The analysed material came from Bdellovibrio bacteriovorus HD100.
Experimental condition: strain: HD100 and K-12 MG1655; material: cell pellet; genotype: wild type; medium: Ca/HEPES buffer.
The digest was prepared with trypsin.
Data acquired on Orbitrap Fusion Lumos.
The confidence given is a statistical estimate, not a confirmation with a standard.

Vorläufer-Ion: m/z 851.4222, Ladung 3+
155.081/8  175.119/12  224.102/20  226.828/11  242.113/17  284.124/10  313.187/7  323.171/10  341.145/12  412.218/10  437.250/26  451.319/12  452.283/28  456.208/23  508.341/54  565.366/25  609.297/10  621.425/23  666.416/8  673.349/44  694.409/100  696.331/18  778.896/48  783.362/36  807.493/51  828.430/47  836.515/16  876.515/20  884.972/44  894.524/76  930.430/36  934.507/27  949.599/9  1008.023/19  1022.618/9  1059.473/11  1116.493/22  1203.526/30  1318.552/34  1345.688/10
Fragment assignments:
155.081 → internal-PG
175.119 → y1
224.102 → internal-SPG-H2O
242.113 → internal-SPG
437.250 → y3
452.283 → b1
456.208 → internal-PGSVD
565.366 → b2
609.297 → y5
666.416 → a3
694.409 → b3
696.331 → y6
783.362 → y7
807.493 → b4
876.515 → b5-H2O
894.524 → b5
930.430 → y8
1059.473 → y9
1116.493 → y10
1203.526 → y11
1318.552 → y12
Possible sequences:
  [TMTpro]-FLEISPGSVDSGEFSSGDYVR	99%
Molecular formula: C107[13C]7H171N25[15N]2O39
Precursor mass error: +1.7 ppm
Share of listed intensity explained: 59%
Cleavages seen: 15 of 20
Source protein: ABC-type organic solvent resistance transport system substrate-bindin protein (Bd3803, Q6MGW6)
Position in protein: 114-134
Residues whose order the peaks leave open: P6-V9, G17-D18, Y19-V20
Likely interfering peptide: [TMTpro]-DEVRPIDTDPNVLVM[Oxidation]PADGVISQLGK[TMTpro], charge 4, m/z 851.46; its peaks: y1 451.319, y2 508.341, y3 621.425, y5 836.515, y6 949.599, b9 1345.688